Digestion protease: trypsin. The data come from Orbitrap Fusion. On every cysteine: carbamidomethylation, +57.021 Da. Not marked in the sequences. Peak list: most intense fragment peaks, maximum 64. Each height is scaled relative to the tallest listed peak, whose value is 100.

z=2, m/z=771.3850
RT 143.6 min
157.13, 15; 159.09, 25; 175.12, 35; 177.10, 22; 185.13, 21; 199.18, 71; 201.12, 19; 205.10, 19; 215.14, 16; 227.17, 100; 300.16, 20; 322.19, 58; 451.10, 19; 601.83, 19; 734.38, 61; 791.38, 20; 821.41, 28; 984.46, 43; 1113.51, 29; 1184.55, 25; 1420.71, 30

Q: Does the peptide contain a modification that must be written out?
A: No reportable modification.

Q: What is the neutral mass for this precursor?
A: Evaluating 2 × (m/z − 1.00728) gives 1540.755 Da.

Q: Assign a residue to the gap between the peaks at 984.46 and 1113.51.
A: The separation is 129.05, consistent with glutamate (E) at residue mass 129.04.

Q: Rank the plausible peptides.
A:
#1 LIMAEYSPVTDFR	confident, 99%

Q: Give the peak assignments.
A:
175.12,y1
199.18,a2
201.12,int VT
227.17,b2
322.19,y2
734.38,y6
821.41,y7
984.46,y8
1113.51,y9
1184.55,y10

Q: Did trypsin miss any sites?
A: The peptide contains none.